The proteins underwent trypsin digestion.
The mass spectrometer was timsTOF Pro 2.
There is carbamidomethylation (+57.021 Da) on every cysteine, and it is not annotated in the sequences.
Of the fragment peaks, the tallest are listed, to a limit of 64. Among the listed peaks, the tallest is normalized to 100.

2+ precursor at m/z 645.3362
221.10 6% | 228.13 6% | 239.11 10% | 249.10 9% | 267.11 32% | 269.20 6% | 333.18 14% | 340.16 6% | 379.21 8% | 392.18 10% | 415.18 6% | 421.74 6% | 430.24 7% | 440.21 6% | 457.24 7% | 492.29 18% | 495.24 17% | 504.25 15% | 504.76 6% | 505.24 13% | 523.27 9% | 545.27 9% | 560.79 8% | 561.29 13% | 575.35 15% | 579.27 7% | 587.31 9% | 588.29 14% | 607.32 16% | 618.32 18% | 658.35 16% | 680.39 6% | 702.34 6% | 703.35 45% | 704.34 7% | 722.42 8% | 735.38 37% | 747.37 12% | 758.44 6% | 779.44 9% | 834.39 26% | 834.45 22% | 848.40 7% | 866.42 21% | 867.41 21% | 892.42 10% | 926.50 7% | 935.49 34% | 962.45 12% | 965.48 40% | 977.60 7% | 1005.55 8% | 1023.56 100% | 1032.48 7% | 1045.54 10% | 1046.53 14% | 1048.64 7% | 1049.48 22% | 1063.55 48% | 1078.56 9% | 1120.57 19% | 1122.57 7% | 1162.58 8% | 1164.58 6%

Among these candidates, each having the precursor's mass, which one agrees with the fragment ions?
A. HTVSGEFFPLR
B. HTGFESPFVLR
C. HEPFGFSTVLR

Candidate C, HEPFGFSTVLR. How many b and y ions does each candidate match? 1 for A, 1 for B and 6 for C.

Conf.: 0.99
Ions assigned:
a2 239.11
b2-H2O 249.10
b2 267.11
y5 575.35
y6 722.42
y7 779.44
y8 926.50
y9-H2O 1005.55
y9 1023.56
Probably co-isolated: VQQTVQDLFGR (2+), giving b2 228.13, y4 492.29, y5 607.32, y7 834.45, y8 935.49, y9 1063.55